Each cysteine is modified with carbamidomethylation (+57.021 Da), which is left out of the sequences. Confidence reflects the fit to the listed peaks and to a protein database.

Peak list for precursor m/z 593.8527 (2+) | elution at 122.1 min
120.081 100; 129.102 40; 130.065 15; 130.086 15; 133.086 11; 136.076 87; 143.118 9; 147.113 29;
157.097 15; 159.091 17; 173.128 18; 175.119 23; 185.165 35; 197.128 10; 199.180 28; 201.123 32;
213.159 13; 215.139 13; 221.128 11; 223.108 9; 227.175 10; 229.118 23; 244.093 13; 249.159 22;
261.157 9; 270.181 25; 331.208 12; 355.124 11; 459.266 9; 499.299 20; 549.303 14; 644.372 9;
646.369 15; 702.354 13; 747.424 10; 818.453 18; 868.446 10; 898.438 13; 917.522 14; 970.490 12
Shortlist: {"(carb)-LIVALM(ox)KPSR": "80%", "other": "20%"}
Observed mass: 1185.691 Da
Identified fragments: 129.102: a1, 157.097: b1, 175.119: y1, 270.181: b2, 459.266: y8(2+), 747.424: y6, 818.453: y7, 917.522: y8

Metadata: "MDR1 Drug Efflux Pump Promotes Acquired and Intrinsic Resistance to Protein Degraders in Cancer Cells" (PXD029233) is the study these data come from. Organism(s): Homo sapiens. The study asks how cancer cells acquire resistance to PROTAC protein degraders. Total proteomes of degrader-resistant cancer cell lines, such as MZ1-resistant SUM159 cells, were compared with parental cells to identify resistance mechanisms, which pointed to the drug efflux pump MDR1. Sample details: strain: SUM159; material: cancer cells; resistance: MZ1-resistant; extract: total proteome. enzyme=trypsin. Fragmentation | HCD.